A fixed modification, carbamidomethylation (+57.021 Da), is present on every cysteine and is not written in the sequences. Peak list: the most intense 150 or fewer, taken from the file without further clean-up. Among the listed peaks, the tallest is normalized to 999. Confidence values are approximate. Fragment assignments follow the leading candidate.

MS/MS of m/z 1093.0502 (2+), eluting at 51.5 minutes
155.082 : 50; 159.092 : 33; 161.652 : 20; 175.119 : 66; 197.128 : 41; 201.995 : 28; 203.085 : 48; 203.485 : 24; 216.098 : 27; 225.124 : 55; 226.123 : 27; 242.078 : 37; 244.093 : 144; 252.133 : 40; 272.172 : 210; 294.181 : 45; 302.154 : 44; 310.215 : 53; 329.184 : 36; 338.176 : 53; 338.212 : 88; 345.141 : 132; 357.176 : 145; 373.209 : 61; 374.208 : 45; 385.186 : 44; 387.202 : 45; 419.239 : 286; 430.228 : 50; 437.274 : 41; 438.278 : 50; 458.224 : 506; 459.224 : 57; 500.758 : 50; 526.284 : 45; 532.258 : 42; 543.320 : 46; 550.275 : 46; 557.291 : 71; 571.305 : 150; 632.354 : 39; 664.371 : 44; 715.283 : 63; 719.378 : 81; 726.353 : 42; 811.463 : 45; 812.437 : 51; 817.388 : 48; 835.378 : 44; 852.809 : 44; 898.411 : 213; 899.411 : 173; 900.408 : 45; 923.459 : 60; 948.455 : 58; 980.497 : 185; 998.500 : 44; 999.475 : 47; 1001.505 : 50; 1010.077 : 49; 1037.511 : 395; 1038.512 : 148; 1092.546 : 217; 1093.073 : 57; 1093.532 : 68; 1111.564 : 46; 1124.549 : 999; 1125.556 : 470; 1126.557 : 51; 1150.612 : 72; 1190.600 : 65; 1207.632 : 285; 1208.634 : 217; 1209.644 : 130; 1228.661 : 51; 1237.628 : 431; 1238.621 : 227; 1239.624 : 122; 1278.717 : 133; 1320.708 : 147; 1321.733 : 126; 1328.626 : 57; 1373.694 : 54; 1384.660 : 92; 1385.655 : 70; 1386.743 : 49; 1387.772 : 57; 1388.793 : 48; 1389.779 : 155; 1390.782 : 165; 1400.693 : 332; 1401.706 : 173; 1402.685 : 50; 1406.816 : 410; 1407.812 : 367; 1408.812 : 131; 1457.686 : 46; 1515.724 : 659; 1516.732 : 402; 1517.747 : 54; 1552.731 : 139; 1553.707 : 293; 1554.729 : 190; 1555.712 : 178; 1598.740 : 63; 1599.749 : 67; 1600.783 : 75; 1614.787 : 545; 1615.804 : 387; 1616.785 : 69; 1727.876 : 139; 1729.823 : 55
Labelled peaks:
175.12  y1
272.17  y2
419.24  y3
632.35  y5
719.38  y6
980.50  y9
1037.51  y10
1124.55  y11
1237.63  y12
1400.69  y13
1515.72  y14
1614.79  y15
1727.88  y16
329.18  b3
458.22  b4
571.31  b5
948.46  b8
197.13  b2-18
430.23  a4
216.10  internal TN
244.09  internal NE
345.14  internal TNE
357.18  internal NEI
459.22  b4 isotope
1038.51  y10 isotope
1125.56  y11 isotope
1126.56  y11 2nd isotope
1238.62  y12 isotope
1239.62  y12 2nd isotope
1401.71  y13 isotope
1516.73  y14 isotope
1517.75  y14 2nd isotope
1615.80  y15 isotope
Potential peptides:
- ITNEIVDYISGGGFSNVFPR (prob. 0.99)
Modifications: none | Theoretical neutral mass: 2184.0851 Da | Matched intensity: 53% | Cleavages seen: 14 of 19 | Taxon: Homo sapiens | Precursor neutral mass: 2184.086 Da | Order not shown by the fragments: I1-N3, G12-F14, N16-V17

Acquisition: The sample was sourced from Homo sapiens. Sample conditions: run type: fraction series; strain: Hep3B; material: cells; health: hepatocellular carcinoma; method: Q Exactive, data-dependent LC-MS/MS; fraction: fraction 19. Peptides were fragmented with HCD.